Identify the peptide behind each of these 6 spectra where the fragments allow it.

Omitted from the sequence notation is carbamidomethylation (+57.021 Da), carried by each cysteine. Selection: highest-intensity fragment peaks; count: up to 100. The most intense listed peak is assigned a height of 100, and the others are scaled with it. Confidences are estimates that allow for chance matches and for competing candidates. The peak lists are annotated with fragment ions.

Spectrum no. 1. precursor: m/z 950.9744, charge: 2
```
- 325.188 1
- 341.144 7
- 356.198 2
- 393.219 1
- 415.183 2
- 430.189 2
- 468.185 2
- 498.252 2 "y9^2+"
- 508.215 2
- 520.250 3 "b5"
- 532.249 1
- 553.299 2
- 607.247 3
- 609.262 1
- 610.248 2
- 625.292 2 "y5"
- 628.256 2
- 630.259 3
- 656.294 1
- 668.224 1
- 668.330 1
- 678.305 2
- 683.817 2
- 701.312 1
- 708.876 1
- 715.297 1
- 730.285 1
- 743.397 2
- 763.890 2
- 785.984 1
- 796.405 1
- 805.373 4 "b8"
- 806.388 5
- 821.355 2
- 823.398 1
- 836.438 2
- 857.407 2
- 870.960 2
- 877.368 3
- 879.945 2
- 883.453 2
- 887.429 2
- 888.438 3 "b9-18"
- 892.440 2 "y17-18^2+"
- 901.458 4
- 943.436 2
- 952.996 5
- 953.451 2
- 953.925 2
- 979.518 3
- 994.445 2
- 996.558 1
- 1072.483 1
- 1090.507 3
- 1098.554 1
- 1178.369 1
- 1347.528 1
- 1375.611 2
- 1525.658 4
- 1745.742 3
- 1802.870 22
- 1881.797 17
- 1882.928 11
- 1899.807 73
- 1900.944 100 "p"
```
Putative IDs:
  VPGHEEGVTISGLEPDHK (low)

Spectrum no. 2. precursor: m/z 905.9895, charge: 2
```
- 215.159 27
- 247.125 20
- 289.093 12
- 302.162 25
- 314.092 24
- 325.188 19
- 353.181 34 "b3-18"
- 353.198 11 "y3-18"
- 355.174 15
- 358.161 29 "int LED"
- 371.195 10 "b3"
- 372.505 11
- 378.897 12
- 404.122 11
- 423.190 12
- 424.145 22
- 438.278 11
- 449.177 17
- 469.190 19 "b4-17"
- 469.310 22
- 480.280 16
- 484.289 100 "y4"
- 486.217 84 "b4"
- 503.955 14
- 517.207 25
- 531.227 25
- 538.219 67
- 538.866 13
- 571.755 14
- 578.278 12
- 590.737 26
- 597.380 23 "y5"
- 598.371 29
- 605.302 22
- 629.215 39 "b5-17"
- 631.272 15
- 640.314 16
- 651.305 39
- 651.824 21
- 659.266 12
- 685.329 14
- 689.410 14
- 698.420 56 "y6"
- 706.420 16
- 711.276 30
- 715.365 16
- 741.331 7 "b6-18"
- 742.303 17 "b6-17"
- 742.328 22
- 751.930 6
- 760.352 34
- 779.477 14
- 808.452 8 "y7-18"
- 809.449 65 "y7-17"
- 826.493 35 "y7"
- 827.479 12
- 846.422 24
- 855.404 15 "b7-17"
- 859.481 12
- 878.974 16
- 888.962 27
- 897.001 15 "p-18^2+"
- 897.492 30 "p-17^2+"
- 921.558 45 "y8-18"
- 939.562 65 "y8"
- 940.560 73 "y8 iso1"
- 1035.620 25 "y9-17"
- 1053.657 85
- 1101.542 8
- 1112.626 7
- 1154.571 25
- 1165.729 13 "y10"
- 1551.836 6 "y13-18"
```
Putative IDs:
  QLEDCLILQTLLHSK (very high)
PTMs: only the fixed ones
Calculated mass: 1809.9659 Da
Cleavages seen: 8 of 14

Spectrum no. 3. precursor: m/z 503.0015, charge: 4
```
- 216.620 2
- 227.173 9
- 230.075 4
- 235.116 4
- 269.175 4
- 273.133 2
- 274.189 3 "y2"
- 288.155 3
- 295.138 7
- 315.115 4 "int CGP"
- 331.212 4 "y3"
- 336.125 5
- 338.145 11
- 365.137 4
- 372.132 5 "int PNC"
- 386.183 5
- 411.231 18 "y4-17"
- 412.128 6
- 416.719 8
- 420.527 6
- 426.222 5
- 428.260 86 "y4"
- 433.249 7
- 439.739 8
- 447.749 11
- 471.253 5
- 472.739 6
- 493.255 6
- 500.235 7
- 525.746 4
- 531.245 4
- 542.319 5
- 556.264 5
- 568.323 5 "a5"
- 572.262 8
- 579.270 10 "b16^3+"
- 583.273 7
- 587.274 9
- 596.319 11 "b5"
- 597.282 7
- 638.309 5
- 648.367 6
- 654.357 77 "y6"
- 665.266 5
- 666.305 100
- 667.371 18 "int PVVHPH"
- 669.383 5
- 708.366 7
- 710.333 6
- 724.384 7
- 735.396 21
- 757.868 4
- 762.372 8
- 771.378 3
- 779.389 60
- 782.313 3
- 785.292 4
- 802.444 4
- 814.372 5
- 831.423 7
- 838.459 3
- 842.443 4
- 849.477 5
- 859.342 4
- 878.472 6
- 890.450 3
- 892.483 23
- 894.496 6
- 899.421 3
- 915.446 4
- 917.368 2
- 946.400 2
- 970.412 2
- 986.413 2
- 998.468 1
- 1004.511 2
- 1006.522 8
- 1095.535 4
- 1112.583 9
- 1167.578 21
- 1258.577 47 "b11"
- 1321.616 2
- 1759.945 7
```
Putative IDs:
  YPVVHPHPNCGPPEPGVR (high)
PTMs: only the fixed ones
Calculated mass: 2007.9737 Da
Cleavages seen: 6 of 17

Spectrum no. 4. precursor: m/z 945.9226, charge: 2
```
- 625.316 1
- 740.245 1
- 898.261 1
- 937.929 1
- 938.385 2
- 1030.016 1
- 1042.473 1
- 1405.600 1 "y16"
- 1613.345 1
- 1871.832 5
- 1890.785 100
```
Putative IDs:
  GGAAGTAGVGETGSGDQAGGEGK (low)

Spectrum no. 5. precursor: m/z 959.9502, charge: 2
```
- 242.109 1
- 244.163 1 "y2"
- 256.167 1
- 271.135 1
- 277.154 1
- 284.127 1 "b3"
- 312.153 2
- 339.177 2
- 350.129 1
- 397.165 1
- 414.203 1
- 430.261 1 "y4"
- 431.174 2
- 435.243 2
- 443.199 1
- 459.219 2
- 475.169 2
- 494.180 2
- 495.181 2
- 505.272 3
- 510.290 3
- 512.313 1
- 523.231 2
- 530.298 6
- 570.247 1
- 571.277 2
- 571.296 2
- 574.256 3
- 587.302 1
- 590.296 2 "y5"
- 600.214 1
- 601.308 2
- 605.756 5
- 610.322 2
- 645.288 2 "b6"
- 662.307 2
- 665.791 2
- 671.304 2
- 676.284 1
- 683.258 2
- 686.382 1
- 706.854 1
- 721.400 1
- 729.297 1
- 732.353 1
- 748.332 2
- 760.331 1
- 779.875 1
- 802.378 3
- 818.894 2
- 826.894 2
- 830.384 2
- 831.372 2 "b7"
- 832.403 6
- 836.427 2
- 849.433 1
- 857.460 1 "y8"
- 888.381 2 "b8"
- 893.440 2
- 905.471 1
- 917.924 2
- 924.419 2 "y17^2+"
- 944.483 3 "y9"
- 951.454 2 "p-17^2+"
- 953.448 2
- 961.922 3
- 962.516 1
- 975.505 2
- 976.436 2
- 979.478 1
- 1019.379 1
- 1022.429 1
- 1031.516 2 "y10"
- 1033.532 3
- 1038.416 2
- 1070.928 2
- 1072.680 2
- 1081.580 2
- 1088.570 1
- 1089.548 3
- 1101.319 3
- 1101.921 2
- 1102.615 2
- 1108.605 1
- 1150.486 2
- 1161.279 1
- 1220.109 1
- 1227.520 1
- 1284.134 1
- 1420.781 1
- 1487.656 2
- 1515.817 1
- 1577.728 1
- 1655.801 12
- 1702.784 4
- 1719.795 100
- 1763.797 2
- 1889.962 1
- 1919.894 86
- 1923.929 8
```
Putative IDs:
  APDVFDWGSSGPLCVSPK (high)
PTMs: only the fixed ones
Calculated mass: 1917.8931 Da
Cleavages seen: 10 of 17

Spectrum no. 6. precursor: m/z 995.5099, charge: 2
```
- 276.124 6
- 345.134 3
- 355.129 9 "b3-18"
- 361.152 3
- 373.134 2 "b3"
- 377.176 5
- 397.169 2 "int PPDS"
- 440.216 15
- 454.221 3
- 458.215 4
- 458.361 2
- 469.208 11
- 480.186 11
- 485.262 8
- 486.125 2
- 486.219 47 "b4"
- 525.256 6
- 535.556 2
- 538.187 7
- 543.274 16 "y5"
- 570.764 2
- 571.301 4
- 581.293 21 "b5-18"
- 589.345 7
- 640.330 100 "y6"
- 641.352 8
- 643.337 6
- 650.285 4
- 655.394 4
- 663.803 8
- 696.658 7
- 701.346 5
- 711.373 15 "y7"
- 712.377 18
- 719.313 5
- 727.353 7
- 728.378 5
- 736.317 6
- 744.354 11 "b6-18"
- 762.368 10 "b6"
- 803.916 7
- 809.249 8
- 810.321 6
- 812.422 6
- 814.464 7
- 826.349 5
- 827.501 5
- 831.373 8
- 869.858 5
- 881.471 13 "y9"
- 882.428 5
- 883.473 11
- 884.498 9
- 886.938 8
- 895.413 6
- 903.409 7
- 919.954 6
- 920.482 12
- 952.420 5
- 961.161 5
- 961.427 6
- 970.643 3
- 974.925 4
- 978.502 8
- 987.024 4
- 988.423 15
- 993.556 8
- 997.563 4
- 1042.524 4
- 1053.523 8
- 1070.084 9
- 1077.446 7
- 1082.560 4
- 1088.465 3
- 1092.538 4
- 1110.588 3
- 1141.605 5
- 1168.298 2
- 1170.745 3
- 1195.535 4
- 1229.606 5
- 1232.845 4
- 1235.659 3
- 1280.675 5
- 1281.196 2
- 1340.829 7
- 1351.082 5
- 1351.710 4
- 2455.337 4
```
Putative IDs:
  EENIIYSFLGLAPPPDSK (high)
PTMs: none
Calculated mass: 1989.0095 Da
Cleavages seen: 7 of 17

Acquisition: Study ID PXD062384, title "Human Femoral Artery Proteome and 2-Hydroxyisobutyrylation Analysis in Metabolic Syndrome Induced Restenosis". The sample was sourced from Homo sapiens. The sample was digested using trypsin. Which instrument? timsTOF Pro. Fragment peaks have been charge-reduced to 1+ wherever their charge could be determined.